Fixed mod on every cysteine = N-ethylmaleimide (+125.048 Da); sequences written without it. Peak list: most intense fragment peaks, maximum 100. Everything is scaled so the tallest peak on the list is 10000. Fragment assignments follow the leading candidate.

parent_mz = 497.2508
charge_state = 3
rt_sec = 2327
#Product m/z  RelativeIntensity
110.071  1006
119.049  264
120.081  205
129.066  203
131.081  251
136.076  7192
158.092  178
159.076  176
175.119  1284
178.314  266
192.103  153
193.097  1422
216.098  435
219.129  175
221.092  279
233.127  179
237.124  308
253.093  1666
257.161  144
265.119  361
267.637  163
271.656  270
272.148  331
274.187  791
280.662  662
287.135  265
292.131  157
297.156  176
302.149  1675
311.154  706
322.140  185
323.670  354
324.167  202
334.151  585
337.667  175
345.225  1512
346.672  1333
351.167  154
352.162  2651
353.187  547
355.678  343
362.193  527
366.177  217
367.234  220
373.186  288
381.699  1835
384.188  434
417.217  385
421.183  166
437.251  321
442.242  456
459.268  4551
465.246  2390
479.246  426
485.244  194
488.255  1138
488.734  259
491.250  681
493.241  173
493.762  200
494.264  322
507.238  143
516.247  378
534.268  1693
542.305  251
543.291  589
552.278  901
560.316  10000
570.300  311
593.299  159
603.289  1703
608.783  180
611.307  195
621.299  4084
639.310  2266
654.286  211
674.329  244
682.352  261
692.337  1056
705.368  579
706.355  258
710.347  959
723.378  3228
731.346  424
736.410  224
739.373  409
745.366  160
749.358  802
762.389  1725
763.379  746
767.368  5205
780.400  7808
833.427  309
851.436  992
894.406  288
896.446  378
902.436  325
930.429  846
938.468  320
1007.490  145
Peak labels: 175.119 = y1 +R, 274.187 = y2 +V, 345.225 = y3 +A, 459.268 = y4 +N, 560.316 = y5 +T, 280.662 = y5(2+), 723.378 = y6 +Y, 362.193 = y6(2+), 780.400 = y7 +G, 851.436 = y8 +A, 938.468 = y9 +S, 253.093 = b2 +HD, 352.162 = b3 +V, 465.246 = b4 +L, 233.127 = b4(2+), 552.278 = b5 +S, 639.310 = b6 +S, 710.347 = b7 +A, 355.678 = b7(2+), 767.368 = b8 +G, 384.188 = b8(2+), 930.429 = b9 +Y, 516.247 = b10(2+) +T, 608.783 = b12(2+) +NA, 158.092 = y1-NH3, 257.161 = y2-NH3, 442.242 = y4-NH3, 542.305 = y5-H2O, 543.291 = y5-NH3, 271.656 = y5-H2O(2+), 272.148 = y5-NH3(2+), 705.368 = y6-H2O, 706.355 = y6-NH3, 353.187 = y6-H2O(2+), 762.389 = y7-H2O, 763.379 = y7-NH3, 381.699 = y7-H2O(2+), 833.427 = y8-H2O, 417.217 = y8-H2O(2+), 1007.490 = y10-H2O, 334.151 = b3-H2O, 534.268 = b5-H2O, 267.637 = b5-H2O(2+), 621.299 = b6-H2O, 311.154 = b6-H2O(2+), 692.337 = b7-H2O, 346.672 = b7-H2O(2+), 749.358 = b8-H2O, 507.238 = b10-H2O(2+), 324.167 = a3, 437.251 = a4, 682.352 = a7, 739.373 = a8, 902.436 = a9, 491.250 = parent-H2O(3+), 129.066 = internal-AG, 131.081 = internal-SA-CO, 159.076 = internal-SA, 193.097 = internal-GY-CO, 216.098 = internal-TN, 221.092 = internal-GY, 237.124 = internal-YT-CO, 265.119 = internal-YT, 287.135 = internal-TNA, 292.131 = internal-AGY, 322.140 = internal-GYT, 110.071 = imm(H), 136.076 = imm(Y)
Ranked matches:
1) HDVLSSAGYTNAVR | 99%
Modifications: none
Elemental formula: C63H100N20O22
Theoretical neutral mass: 1488.7321 Da
Precursor mass error: -1.0 ppm
Share of listed intensity explained: 88%
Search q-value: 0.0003
Neutral mass: 1488.731 Da
Order not shown by the fragments: H1-D2

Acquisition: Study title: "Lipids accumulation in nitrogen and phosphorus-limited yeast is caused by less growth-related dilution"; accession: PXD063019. Species listed for the study: Yarrowia lipolytica and Rhodotorula toruloides. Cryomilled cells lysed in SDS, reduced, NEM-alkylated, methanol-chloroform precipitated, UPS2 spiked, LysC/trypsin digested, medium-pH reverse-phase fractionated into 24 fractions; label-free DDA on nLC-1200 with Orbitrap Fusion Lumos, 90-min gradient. Enzyme used for proteolysis: trypsin. The fragmentation method was HCD.